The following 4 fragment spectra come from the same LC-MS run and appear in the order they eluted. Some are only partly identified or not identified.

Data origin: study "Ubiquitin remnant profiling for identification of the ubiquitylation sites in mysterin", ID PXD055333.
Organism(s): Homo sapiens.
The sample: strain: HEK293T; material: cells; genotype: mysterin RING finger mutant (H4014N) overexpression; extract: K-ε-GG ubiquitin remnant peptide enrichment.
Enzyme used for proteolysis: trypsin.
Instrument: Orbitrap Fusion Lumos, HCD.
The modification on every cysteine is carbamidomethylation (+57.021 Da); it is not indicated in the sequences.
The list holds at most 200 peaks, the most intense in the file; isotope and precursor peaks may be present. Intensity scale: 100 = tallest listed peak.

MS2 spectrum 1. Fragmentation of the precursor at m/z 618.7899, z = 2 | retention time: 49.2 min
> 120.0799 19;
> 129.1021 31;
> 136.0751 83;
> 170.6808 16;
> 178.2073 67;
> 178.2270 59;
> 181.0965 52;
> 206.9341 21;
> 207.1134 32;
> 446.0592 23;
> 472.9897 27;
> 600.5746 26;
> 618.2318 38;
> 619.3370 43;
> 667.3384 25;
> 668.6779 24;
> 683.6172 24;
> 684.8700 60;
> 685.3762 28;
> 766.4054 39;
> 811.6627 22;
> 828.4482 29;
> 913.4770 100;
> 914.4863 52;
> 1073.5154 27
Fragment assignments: y4 (667.3384), y5 +V (766.4054), y6 +F (913.4770), y7 +C (1073.5154), y1-H2O (129.1021), imm(F) (120.0799), imm(Y) (136.0751), y6 13C (914.4863)
Matches: {"YCFVDK[GG]YK": "fairly confident, 95%"}
Monoisotopic mass: 1235.5645 Da; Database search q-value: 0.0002; Neutral mass: 1235.565 Da; Residues whose order the peaks leave open: D5-K8

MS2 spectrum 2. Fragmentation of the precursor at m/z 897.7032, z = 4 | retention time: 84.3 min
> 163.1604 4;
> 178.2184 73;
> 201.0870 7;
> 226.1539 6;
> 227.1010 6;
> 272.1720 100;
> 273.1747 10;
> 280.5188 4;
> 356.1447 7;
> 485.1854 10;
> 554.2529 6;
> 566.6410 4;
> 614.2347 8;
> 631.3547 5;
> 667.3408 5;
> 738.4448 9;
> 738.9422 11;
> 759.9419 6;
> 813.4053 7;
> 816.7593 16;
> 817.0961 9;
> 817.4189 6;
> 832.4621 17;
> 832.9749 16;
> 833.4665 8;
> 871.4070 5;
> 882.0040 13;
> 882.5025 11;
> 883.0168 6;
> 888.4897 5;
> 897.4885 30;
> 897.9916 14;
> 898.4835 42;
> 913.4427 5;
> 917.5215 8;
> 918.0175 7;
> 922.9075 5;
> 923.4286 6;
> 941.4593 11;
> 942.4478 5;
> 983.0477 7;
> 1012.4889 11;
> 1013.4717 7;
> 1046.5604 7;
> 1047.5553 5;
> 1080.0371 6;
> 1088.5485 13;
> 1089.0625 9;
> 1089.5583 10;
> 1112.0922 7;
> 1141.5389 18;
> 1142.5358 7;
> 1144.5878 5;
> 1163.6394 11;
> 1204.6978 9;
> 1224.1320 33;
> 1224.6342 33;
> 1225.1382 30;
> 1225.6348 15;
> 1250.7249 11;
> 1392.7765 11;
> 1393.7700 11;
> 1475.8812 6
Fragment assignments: y2 +PR (272.1720), y10 (1250.7249), y12 +PK (1475.8812), y12²⁺ (738.4448), y14²⁺ +GM (832.4621), y15²⁺ +V (882.0040), y16²⁺ +A (917.5215), y18²⁺ +EE (1046.5604), y21²⁺ +PEE (1224.1320), b7 (813.4053), b9 +GA (941.4593), b10 +A (1012.4889), b11 +E (1141.5389), b5-NH3 (554.2529), b6-NH3 (667.3408), int. AE (201.0870), int. PK (226.1539), int. EP (227.1010), int. EPE (356.1447), int. EPEE (485.1854), int. PEEEE (614.2347), y2 13C (273.1747), y12²⁺ 13C (738.9422), y15²⁺ 13C (882.5025), y16²⁺ 13C (918.0175), b11 13C (1142.5358), y21²⁺ 13C (1224.6342), y21²⁺ 13C2 (1225.1382), y21²⁺ 13C3 (1225.6348)
Matches: {"QAIEELEGAAEPEEEEAVGMPKPLQK[GG]VLADPR": "leaning, 80%", "QAIEELEGAAEPEEEEAVGMPK[GG]PLQKVLADPR": "doubtful, 5%"}
The site of the modification is ambiguous.
Neutral mass: 3586.784 Da

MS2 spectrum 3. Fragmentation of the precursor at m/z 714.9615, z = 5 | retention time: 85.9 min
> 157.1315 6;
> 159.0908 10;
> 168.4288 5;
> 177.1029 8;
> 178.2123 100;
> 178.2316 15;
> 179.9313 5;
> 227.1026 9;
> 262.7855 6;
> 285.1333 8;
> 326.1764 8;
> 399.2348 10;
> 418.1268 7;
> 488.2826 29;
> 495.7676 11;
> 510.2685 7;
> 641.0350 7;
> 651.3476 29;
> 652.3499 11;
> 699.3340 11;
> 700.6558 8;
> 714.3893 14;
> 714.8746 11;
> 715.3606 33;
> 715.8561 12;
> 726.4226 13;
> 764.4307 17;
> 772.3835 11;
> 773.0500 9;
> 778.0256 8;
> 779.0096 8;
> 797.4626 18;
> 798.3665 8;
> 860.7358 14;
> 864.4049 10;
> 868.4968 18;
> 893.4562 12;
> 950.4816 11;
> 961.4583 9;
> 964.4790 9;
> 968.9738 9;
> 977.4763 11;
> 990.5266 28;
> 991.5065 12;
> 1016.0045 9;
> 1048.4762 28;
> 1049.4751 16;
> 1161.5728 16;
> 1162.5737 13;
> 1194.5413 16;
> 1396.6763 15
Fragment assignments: y5 (651.3476), y5²⁺ (326.1764), y6 +K[GG] (893.4562), y7 +G (950.4816), y11 (1396.6763), y12²⁺ +F (772.3835), y16²⁺ (968.9738), b8 (726.4226), b9 +A (797.4626), b9²⁺ (399.2348), b10 +A (868.4968), y5 13C (652.3499)
Matches: {"RLGALSGAAALGFASYGAHGAQFPDAYGK[GG]ELFDK": "tentative, 55%", "RLGALSGAAALGFASYGAHGAQFPDAYGKELFDK[GG]": "doubtful, 35%"}
The site of the modification is ambiguous.
Neutral mass: 3569.771 Da

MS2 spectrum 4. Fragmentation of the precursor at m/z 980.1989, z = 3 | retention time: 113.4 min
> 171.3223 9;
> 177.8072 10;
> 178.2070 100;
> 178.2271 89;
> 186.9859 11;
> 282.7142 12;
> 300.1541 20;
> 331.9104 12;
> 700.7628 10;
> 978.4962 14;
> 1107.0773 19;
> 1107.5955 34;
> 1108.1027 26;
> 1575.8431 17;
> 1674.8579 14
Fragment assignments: y8 (978.4962), y12 (1575.8431), y18²⁺ (1107.0773), b3 +VAE (300.1541)
Matches: {"VAELAELPVDNLVIK[GG]EITQEMQTLK": "tentative, 60%"}
Neutral mass: 2937.575 Da